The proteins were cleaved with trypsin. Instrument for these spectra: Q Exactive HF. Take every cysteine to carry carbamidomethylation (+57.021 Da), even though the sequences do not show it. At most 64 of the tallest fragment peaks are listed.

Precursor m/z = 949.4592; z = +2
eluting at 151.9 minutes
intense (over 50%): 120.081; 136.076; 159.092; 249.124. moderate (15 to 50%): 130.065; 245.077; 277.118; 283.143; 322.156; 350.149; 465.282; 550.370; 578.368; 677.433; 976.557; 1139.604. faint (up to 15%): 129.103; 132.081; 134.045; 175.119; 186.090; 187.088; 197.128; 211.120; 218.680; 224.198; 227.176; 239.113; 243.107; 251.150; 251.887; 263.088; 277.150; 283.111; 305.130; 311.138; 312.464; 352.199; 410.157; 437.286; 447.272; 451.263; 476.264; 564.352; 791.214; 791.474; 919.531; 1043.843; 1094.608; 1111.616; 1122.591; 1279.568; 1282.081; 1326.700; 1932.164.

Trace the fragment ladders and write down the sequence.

A precursor at m/z 949.4592 with charge 2+ means a neutral mass of 1896.904 Da.

y fragments, read from the C-terminus, starting with one water and one proton (19.018):
y1 134.045: +115.027 = D
y2 263.088: +129.043 = E
y3 410.157: +147.069 = F
Gap from the last y ion to MH+: 1487.75 = residues not identified by this step

b series (read from the N-terminus; start 1.007, a proton):
b2 227.176: +226.169 = a gap consistent with L/I + L/I
b4 465.282: +238.106 = a gap that fits H + T (order open)
b5 578.368: +113.086 = L/I
b6 677.433: +99.065 = V
b7 791.474: +114.041 = N
b8 919.531: +128.057 = Q
b9 976.557: +57.026 = G

Given the precursor mass, the b ion at 976.557 and the y ion at 410.157 break bonds that are 512.20 apart: residues not identified by this step

These singly charged ions give only part of the sequence: <gap 226.169><gap 238.106>LVNQG<gap 512.20>FED. Read L as L or I.

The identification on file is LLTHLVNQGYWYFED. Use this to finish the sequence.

226.169 = LL (calculated 226.168)
238.106 = TH (calculated 238.107)
512.20 = YWY (calculated 512.206)
Calculated mass 1896.905 Da; observed 1896.904 Da.

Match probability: 99%
Fragment ions:
mz,ion
134.045,y1
263.088,y2
410.157,y3
227.176,b2
465.282,b4
578.368,b5
677.433,b6
791.474,b7
919.531,b8
976.557,b9
245.077,y2-H2O
447.272,b4-H2O
451.263,b8-H2O 2+
1122.591,b10-NH3
437.286,a4
550.370,a5
211.120,internal TH-CO
239.113,internal TH
243.107,internal NQ
249.124,internal FE-CO
251.150,internal HL
277.118,internal FE
283.143,internal YF-CO
311.138,internal YF
322.156,internal YW-CO
350.149,internal YW
352.199,internal LTH
120.081,imm. F
136.076,imm. Y
159.092,imm. W